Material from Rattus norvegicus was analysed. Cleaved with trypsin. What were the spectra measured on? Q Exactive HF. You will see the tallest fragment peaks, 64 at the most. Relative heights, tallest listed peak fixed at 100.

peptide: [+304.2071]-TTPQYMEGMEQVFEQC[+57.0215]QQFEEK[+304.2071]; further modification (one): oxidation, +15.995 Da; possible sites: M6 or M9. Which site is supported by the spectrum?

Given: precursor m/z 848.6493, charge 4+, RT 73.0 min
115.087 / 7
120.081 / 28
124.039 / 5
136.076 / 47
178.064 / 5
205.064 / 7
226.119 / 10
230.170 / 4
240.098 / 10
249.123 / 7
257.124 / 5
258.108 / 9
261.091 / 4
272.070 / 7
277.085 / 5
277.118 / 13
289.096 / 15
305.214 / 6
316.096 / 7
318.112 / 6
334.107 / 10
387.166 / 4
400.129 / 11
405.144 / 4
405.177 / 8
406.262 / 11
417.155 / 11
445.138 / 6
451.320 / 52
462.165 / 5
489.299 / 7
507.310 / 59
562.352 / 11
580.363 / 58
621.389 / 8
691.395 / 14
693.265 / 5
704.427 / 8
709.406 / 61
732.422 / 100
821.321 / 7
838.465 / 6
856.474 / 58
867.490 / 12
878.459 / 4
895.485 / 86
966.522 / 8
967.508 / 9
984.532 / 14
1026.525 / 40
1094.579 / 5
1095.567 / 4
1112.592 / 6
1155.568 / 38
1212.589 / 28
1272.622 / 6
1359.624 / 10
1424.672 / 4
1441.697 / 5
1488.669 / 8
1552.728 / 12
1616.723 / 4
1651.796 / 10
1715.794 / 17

Site assignment: M9 ([+304.2071]-TTPQYMEGM[+15.9949]EQVFEQC[+57.0215]QQFEEK[+304.2071]). The site that agrees with b_6 at 1026.525, b_7 at 1155.568 and b_8 at 1212.589 is M9 and not M6.

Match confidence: 99%
Assigned peaks:
ion	m/z
y_1	451.320
y_2	580.363
y_3	709.406
y_4	856.474
y_5	984.532
y_6	1112.592
y_7	1272.622
b_1	406.262
b_2	507.310
b_4	732.422
b_5	895.485
b_6	1026.525
b_7	1155.568
b_8	1212.589
b_9	1359.624
b_10	1488.669
b_11	1616.723
b_12	1715.794
y_2-H2O	562.352
y_3-H2O	691.395
y_4-H2O	838.465
y_5-H2O	966.522
y_5-NH3	967.508
y_6-H2O	1094.579
y_6-NH3	1095.567
b_2-H2O	489.299
b_5-NH3	878.459
b_10-CH4SO	1424.672
b_11-CH4SO	1552.728
b_12-CH4SO	1651.796
a_4	704.427
a_5	867.490
internal GM[+15.9949]	205.064
internal PQ	226.119
internal EQ-H2O	240.098
internal FE-CO	249.123
internal QQ	257.124
internal EQ	258.108
internal ME	261.091
internal M[+15.9949]E	277.085
internal FE	277.118
internal QC[+57.0215]	289.096
internal EGM[+15.9949]-H2O	316.096
internal MEG	318.112
internal EGM[+15.9949]	334.107
internal FEQ-H2O	387.166
internal M[+15.9949]EQ	405.144
internal FEQ	405.177
internal QC[+57.0215]Q	417.155
internal GM[+15.9949]EQ	462.165
F immonium	120.081
Y immonium	136.076
whole tag	305.214